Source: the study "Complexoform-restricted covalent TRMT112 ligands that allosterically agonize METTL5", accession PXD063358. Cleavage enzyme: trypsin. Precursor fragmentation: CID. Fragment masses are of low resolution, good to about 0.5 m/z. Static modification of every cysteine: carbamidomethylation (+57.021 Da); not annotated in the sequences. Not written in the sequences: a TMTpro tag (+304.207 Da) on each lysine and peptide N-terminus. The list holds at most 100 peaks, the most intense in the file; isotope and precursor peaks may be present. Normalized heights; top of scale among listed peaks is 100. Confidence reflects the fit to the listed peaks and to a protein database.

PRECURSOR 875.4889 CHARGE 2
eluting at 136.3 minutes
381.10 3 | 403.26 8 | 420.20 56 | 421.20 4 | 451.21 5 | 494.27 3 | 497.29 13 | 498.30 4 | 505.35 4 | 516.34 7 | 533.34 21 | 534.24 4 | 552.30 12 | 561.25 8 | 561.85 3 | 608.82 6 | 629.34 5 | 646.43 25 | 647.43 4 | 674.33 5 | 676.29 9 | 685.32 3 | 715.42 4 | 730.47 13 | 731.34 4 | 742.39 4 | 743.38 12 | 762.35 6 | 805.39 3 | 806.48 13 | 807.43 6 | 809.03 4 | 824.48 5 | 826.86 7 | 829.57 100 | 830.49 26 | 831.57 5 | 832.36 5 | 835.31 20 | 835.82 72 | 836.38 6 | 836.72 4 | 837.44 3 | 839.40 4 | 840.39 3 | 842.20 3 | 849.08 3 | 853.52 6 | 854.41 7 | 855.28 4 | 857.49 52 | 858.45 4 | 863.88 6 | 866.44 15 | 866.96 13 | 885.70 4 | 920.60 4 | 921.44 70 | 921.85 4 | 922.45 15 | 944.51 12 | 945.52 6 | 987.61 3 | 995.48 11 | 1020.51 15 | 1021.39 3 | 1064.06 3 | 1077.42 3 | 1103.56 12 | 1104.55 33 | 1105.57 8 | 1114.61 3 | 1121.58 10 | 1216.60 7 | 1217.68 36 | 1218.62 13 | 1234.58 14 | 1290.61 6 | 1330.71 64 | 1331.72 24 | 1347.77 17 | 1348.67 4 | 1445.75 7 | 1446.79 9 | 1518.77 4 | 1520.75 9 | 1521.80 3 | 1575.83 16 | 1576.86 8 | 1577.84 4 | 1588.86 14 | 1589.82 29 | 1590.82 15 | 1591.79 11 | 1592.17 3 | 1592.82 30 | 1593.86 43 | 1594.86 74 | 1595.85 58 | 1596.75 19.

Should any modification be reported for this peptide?
No.

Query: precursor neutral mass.
With 1.00728 as the proton mass, (m/z − 1.00728) × 2 = 1748.963 Da.

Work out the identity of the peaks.
403.26 -> y3 | 516.34 -> y4 | 629.34 -> y5 | 730.47 -> y6 | 829.57 -> y7 | 944.51 -> y8 | 1104.55 -> y9 | 1217.68 -> y10 | 1330.71 -> y11 | 420.20 -> b1 | 533.34 -> b2 | 646.43 -> b3 | 806.48 -> b4 | 921.44 -> b5 | 1020.51 -> b6 | 1121.58 -> b7 | 1234.58 -> b8 | 1347.77 -> b9 | 1446.79 -> b10 | 1575.83 -> b11 | 1103.56 -> b7-H2O | 1216.60 -> b8-H2O | 505.35 -> a2 | 866.44 -> precursor-H2O++ | 421.20 -> b1 isotope | 534.24 -> b2 isotope | 647.43 -> b3 isotope | 731.34 -> y6 isotope | 807.43 -> b4 isotope | 830.49 -> y7 isotope | 945.52 -> y8 isotope | 1021.39 -> b6 isotope | 1105.57 -> y9 isotope | 1218.62 -> y10 isotope | 1331.72 -> y11 isotope | 1348.67 -> b9 isotope | 1576.86 -> b11 isotope

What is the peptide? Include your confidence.
DILCDVTLIVER
Posterior probability: 0.99
Other possibilities: none found